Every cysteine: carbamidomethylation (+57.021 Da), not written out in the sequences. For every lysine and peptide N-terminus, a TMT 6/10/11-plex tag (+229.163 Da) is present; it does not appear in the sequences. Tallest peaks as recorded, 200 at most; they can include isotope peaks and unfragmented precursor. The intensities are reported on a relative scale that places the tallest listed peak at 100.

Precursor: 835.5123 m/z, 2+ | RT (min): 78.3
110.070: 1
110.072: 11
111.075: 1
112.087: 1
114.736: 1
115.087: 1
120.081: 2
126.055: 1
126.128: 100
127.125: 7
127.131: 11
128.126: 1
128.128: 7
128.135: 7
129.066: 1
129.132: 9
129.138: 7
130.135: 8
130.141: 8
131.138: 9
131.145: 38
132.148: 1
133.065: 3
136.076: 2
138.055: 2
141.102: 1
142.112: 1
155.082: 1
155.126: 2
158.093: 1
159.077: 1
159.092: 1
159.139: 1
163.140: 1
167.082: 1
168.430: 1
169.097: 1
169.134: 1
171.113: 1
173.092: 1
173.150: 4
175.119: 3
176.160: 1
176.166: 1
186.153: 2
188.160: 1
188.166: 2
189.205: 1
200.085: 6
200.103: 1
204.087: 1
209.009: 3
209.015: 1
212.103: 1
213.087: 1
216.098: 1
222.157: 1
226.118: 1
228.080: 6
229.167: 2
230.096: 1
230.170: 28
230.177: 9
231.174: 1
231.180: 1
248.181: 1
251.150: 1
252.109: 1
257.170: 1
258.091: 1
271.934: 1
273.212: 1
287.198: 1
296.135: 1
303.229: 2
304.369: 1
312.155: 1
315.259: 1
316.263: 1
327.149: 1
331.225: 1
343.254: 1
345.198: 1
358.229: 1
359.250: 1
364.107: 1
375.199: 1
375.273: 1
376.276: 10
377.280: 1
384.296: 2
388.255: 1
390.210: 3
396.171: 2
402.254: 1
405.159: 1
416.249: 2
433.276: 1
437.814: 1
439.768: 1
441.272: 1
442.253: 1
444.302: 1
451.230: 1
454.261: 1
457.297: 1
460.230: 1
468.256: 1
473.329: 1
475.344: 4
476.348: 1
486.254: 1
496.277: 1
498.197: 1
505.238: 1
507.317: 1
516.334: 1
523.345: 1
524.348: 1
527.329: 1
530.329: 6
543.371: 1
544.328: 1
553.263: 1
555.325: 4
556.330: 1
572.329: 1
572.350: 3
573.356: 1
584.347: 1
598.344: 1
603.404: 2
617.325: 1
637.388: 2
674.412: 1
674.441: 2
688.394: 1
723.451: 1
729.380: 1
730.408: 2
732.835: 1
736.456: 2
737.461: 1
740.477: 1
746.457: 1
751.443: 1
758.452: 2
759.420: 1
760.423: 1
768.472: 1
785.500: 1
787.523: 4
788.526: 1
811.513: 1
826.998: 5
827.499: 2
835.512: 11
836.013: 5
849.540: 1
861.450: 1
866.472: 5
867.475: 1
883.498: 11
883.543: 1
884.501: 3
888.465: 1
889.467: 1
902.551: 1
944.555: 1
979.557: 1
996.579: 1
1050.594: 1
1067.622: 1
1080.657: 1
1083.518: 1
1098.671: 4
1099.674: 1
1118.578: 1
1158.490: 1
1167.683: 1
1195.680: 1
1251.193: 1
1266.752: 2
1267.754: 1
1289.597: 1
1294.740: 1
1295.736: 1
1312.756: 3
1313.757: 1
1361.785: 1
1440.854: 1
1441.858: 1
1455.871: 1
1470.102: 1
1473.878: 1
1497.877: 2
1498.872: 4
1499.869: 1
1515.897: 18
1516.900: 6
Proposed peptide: WRPVDLAQVK, 0.99
Mods: only the fixed ones | Mass error: +1.2 ppm | Share of listed intensity explained: 64% | Backbone bonds with an ion: 8 of 9 | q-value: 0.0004 | Protein's organism: Homo sapiens | Measured neutral mass: 1669.010 Da
Fragment assignments: 112.087 [R-NH3 immonium], 126.128 [tag reporter], 127.125 [tag reporter], 127.131 [tag reporter], 128.126 [tag reporter], 128.128 [tag reporter], 128.135 [tag reporter], 129.132 [tag reporter], 129.138 [tag reporter], 130.135 [tag reporter], 130.141 [tag reporter], 131.138 [tag reporter], 131.145 [tag reporter], 132.148 [tag reporter 13C], 159.092 [W immonium], 230.170 [whole tag], 231.174 [whole tag 13C], 312.155 [int(PVD)], 359.250 [y1-NH3], 376.276 [y1], 377.280 [y1 13C], 388.255 [a1], 416.249 [b1], 442.253 [b5 2+], 468.256 [int(RPVD)], 475.344 [y2], 476.348 [y2 13C], 496.277 [int(PVDLA)], 555.325 [b2-NH3], 556.330 [b2-NH3 13C], 572.350 [b2], 573.356 [b2 13C], 598.344 [b8 2+], 603.404 [y3], 674.441 [y4], 740.477 [a4], 751.443 [b4-NH3], 768.472 [b4], 787.523 [y5], 788.526 [y5 13C], 826.998 [prec-NH3 2+], 827.499 [prec-NH3 2+ 13C], 835.512 [prec 2+], 836.013 [prec 2+ 13C], 866.472 [b5-NH3], 867.475 [b5-NH3 13C], 883.498 [b5], 884.501 [b5 13C], 902.551 [y6], 979.557 [b6-NH3], 996.579 [b6], 1050.594 [b7-NH3], 1067.622 [b7], 1080.657 [y8-H2O], 1098.671 [y8], 1099.674 [y8 13C], 1167.683 [a8], 1195.680 [b8], 1266.752 [a9], 1267.754 [a9 13C], 1294.740 [b9], 1295.736 [b9 13C]

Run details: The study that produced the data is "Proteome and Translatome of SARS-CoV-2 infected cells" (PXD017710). The sample comes from Homo sapiens. Conditions of this sample: run type: fraction series; material: cells; fraction: 7. The peptides result from digestion with trypsin. Fragmentation: HCD; instrument: Q Exactive HF.